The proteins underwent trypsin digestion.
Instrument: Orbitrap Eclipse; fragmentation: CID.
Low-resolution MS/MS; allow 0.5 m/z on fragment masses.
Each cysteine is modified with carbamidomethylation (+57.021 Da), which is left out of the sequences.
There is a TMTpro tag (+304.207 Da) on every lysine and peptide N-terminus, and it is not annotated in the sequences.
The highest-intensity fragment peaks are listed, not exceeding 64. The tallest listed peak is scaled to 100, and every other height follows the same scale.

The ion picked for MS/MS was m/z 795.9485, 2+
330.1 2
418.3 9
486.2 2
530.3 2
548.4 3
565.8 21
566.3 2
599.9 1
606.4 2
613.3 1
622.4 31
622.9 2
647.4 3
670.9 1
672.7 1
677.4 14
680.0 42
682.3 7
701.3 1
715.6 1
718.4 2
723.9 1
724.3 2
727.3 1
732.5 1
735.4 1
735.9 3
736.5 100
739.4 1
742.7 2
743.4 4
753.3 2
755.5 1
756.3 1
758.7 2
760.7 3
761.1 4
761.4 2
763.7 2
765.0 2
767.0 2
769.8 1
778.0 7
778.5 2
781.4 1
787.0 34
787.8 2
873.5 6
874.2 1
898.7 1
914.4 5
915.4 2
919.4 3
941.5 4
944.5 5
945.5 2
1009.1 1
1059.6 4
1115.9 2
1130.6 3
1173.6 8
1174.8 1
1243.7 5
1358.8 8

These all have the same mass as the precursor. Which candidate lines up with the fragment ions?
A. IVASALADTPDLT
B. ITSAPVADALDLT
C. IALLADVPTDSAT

B.

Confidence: confident
Interpreted peaks:
b1: 418.3
b3: 606.4
y6: 647.4
b4: 677.4
y7: 718.4
prec-H2O^2+: 787.0
b6: 873.5
y9: 914.4
y9 isotope: 915.4
b7: 944.5
b7 isotope: 945.5
b8: 1059.6
b9: 1130.6
y12: 1173.6
y12 isotope: 1174.8
b10: 1243.7
b11: 1358.8